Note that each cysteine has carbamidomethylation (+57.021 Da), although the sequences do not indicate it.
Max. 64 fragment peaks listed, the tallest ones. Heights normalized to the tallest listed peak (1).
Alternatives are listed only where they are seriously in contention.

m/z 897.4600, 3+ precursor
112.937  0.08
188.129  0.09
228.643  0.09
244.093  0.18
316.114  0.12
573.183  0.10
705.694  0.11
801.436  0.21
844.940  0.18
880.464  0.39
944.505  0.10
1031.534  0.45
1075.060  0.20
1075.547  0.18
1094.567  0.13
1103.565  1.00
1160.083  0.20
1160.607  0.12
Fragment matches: {"801.436": "y8", "880.464": "y18^2", "944.505": "y19^2", "1031.534": "y21^2", "1075.060": "y22^2", "1103.565": "y23^2", "1160.083": "y24^2", "244.093": "b3", "1094.567": "y23-H2O^2"}
Leading candidate: AGDQLGSSSQASPGLLSFSVASASRPGR - 0.90
Mods: none; Explained intensity: 73%; Cleavages seen: 8 of 27; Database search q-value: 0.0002; Taxon: Homo sapiens; Neutral mass: 2689.358 Da; Order taken from the database: A1-D3, A11-V20, A21-R28

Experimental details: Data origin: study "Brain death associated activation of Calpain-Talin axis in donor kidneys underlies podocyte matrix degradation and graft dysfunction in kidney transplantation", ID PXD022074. The sample analysed here came from Homo sapiens. The sample: run type: fraction series; material: kidney cortex biopsy, pooled; fraction: gel slice 05. Proteins were subjected to digestion with trypsin. Run on Q Exactive HF.